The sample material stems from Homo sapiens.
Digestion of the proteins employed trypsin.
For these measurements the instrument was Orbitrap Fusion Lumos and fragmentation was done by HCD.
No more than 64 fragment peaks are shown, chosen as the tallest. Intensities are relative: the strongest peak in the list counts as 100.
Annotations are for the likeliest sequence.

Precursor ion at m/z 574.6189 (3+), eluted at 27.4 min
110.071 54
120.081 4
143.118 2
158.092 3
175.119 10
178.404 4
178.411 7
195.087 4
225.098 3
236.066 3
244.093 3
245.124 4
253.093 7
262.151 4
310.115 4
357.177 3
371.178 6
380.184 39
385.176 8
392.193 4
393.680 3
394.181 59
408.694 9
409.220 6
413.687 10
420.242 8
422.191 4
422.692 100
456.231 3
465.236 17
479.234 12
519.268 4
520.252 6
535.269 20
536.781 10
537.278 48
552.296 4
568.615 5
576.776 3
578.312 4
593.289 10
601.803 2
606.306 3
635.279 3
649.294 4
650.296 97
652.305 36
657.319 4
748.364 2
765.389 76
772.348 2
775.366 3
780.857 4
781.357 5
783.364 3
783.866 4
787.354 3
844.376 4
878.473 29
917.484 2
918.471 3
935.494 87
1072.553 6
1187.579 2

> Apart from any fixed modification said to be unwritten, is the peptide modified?
Yes, the following: a TMTpro tag on the N-terminus.

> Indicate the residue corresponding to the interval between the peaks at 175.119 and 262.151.
Delta = 87.032; match: serine (S) (residue mass 87.032).

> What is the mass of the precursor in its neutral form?
It comes to 1720.835 Da, via (m/z − 1.00728) × 3.

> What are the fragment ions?
422.692 is b5++; 650.296 is b3+; 935.494 is y8+; 765.389 is y6+; 394.181 is b4++; 110.071 is imm. H; 537.278 is y4+; 652.305 is y5+; 878.473 is y7+; 535.269 is b2+; 479.234 is b6++; 536.781 is y9++; 413.687 is b5-H2O++; 175.119 is y1+; 593.289 is b8++; 385.176 is b4-H2O++; 420.242 is b1+; 253.093 is internal-DH; 1072.553 is y9+; 520.252 is y4-NH3+; 409.220 is y3+; 568.615 is precursor-H2O+++; 310.115 is internal-DHG; 195.087 is internal-HG; 519.268 is y4-H2O+; 844.376 is b5+; 120.081 is imm. F; 262.151 is y2+; 245.124 is y2-NH3+; 392.193 is y3-NH3+; 657.319 is b9++; 357.177 is internal-LDQ; 787.354 is b4+; 158.092 is y1-NH3+; 244.093 is internal-DQ; 225.098 is internal-DH-CO; 918.471 is y8-NH3+; 635.279 is y5-NH3+; 917.484 is y8-H2O+; 748.364 is y6-NH3+; 1187.579 is y10+

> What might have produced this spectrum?
[TMTpro]-DDDHGILDQFSR (99%)

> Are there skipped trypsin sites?
Missed sites: 0.

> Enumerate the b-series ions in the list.
b1, b2, b3, b4, b5, b6, b8 and b9.